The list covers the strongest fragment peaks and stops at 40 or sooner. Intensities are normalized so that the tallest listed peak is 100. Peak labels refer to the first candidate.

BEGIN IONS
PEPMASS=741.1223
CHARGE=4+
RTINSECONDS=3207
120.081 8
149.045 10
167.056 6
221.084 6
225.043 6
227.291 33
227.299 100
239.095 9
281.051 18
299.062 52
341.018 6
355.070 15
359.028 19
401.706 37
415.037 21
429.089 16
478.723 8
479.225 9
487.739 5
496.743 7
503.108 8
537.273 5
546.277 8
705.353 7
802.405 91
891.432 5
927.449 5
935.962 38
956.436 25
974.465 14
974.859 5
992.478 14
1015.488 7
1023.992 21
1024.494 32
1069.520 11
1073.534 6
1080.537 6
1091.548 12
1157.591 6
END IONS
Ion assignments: y(6) = 705.353, y(7) = 802.405, y(7) 2+ = 401.706, y(11) = 1157.591, y(17) 2+ = 935.962, b(9) = 891.432, b(10) = 992.478, b(10) 2+ = 496.743, b(11) = 1091.548, b(11) 2+ = 546.277, b(20) 2+ = 1023.992, b(21) 2+ = 1080.537, y(17)-NH3 2+ = 927.449, b(10)-H2O = 974.465, b(10)-H2O 2+ = 487.739, b(11)-H2O = 1073.534, b(11)-H2O 2+ = 537.273, b(20)-NH3 2+ = 1015.488, imm F = 120.081, b(20) 2+ 13C = 1024.494
Assignment: GPHLVQSDGTVPFW(kyn)AHAGNAIPSSDQIR
Confidence: less likely

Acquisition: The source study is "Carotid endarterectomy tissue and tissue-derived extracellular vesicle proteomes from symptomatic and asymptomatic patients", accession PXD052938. Taxon: Homo sapiens. The proteins had been digested by trypsin. Fragmentation by HCD; spectra measured on Orbitrap Exploris 480.